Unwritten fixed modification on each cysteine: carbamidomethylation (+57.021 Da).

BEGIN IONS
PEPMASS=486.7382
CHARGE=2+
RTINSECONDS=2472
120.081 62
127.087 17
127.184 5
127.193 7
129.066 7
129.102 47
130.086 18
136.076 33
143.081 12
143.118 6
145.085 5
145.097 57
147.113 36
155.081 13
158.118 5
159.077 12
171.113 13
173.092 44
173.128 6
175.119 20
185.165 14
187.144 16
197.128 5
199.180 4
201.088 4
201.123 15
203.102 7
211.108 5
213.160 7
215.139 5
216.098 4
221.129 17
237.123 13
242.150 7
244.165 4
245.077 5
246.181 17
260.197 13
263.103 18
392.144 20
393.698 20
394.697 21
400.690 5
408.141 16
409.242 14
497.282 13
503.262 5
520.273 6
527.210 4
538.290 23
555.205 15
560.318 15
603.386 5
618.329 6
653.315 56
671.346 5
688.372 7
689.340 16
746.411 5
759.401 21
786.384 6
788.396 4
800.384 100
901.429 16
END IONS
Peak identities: 147.113 -> y1 +K; 246.181 -> y2 +V; 409.242 -> y3 +Y; 538.290 -> y4 +E; 653.315 -> y5 +D; 800.384 -> y6 +F; 400.690 -> y6++; 901.429 -> y7 +T; 173.092 -> b2 +AT; 129.102 -> y1-H2O; 130.086 -> y1-NH3; 520.273 -> y4-H2O; 155.081 -> b2-H2O; 145.097 -> a2; 245.077 -> int DE; 263.103 -> int FD; 392.144 -> int FDE; 408.141 -> int DEY; 555.205 -> int FDEY; 120.081 -> imm. F; 136.076 -> imm. Y
Peptide: ATFDEYVK, confident, 99%
PTMs: none | Calculated mass: 971.4600 Da | Error: +1.9 ppm | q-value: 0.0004 | Species: Stylophora pistillata | Observed mass: 971.462 Da

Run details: The sample is from Stylophora pistillata. Sample conditions: material: whole body tissue; treatment: seawater pCO2 ~480 ppm (control); time: 62 days; medium: seawater at 28 C; method: Q Exactive HF, label-free. The peptides result from digestion with trypsin. Which fragmentation method? HCD.